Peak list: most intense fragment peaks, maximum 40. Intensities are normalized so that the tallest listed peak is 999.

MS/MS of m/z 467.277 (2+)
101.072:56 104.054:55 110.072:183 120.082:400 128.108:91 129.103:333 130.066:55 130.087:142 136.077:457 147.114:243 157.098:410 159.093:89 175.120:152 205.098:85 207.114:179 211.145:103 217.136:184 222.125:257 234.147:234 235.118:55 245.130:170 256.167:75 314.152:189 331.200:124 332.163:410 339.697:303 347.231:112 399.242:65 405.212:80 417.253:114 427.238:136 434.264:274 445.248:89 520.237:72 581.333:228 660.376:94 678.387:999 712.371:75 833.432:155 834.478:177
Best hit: VGVPFSISK, firm
Molecular formula: C44H72N10O12
Bond coverage: 8 of 8
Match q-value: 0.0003
Observed mass: 932.539 Da
Peak annotations: y1 147.114, y2 234.147, y3 347.231, y4 434.264, y5 581.333, y6 678.387, y6²⁺ 339.697, y8 834.478, b2 157.098, b3 256.167, y1-NH3 130.087, y6-H2O 660.376, a2 129.103, internal PF-CO 217.136, internal PF 245.130, internal PFS-H2O 314.152, internal PFS 332.163, internal PFSI 445.248, immonium F 120.082

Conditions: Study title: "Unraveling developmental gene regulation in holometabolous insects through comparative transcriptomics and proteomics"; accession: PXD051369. The biological source of the sample is Bombyx mori. Sample conditions: material: whole animal; time: egg, freshly laid (white); stage: egg. The digestion used trypsin. Instrument: Orbitrap Exploris 480, HCD.